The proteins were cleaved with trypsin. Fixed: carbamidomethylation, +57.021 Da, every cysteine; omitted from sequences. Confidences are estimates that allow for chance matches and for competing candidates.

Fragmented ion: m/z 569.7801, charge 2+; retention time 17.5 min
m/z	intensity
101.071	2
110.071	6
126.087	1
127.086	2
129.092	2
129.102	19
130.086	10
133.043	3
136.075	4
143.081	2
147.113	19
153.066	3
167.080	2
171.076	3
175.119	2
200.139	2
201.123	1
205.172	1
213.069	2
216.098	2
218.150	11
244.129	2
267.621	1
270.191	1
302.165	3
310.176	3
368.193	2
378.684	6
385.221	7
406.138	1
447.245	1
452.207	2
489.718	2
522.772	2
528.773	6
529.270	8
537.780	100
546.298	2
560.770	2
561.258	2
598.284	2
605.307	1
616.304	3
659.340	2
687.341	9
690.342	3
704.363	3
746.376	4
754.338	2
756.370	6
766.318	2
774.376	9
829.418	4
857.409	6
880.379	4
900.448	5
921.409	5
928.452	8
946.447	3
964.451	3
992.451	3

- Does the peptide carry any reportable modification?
  Yes: oxidation on M9.

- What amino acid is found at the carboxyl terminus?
  Lysine, symbol K.

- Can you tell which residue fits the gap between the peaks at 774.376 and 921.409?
  The separation is 147.033, consistent with methionine (M) with oxidation at residue mass 147.035.

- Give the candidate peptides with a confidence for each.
  RLDSGSASM(ox)AK (confidence 99%)

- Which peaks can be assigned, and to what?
  129.102 y1-H2O, 130.086 y1-NH3, 147.113 y1, 200.139 y2-H2O, 201.123 y2-NH3, 216.098 internal-GSA, 218.150 y2, 270.191 b2, 368.193 b3-NH3, 378.684 b8-H2O++, 385.221 b3, 452.207 b9-H2O++, 529.270 b5, 537.780 precursor-CH4SO++, 560.770 precursor-H2O++, 616.304 b6, 687.341 b7, 690.342 y8-CH4SO, 746.376 a8, 754.338 y8, 756.370 b8-H2O, 774.376 b8, 857.409 b9-CH4SO, 921.409 b9, 928.452 b10-CH4SO, 964.451 a10, 992.451 b10

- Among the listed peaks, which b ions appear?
  b2, b3, b5, b6, b7, b8, b9 and b10.

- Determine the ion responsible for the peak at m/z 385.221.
  The m/z 385.221 peak is b3, meaning the first 3 residues (RLD), charge 1+.

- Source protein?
  Long-chain specific acyl-CoA dehydrogenase, mitochondrial (Acadl, P51174), residues 359 to 369.

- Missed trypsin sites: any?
  1, C-terminal to R1.